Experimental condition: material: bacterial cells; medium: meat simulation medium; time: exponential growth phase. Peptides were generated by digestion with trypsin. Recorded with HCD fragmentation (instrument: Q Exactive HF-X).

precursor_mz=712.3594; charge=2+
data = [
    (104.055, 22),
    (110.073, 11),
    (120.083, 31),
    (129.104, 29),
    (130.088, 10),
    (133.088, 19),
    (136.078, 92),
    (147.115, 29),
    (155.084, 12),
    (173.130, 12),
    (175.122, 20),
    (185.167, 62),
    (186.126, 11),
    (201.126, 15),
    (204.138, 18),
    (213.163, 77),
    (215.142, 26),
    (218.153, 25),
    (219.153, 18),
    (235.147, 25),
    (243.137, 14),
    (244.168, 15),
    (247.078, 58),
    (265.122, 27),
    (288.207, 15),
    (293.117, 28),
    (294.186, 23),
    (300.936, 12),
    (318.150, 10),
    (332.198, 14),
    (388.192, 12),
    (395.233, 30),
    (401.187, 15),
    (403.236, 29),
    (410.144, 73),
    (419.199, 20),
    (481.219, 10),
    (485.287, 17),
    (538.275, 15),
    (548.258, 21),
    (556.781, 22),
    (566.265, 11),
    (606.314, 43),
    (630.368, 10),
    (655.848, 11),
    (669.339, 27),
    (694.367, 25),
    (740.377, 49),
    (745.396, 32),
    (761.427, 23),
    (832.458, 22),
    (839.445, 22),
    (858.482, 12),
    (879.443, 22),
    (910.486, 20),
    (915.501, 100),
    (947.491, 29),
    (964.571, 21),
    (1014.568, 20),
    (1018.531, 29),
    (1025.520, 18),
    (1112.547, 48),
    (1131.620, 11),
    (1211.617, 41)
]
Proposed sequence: MDYVGIDQVAQGK [0.99]
Calculated monoisotopic mass: 1422.6813 Da; Precursor error: +16.1 ppm; Intensity explained: 33%; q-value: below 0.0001; Protein's organism: Leuconostoc gasicomitatum; Neutral mass: 1422.704 Da; Order taken from the database: M1-D2, Q8-V9
Identified fragments: 104.06 (Imm-M), 129.10 (y(1)-H2O), 130.09 (y(1)-NH3), 136.08 (Imm-Y), 147.12 (y(1)), 186.13 (y(2)-H2O), 204.14 (y(2)), 247.08 (b(2)), 332.20 (y(3)), 403.24 (y(4)), 410.14 (b(3)), 630.37 (y(6)), 745.40 (y(7)), 858.48 (y(8)), 915.50 (y(9)), 1014.57 (y(10))
Looks chimeric with: EYLADAGSVELTR/2 at m/z 712.37, with 175.12 (y(1)), 293.12 (b(2)), 761.43 (y(7)), 947.49 (y(9)), 1018.53 (y(10)), 1131.62 (y(11))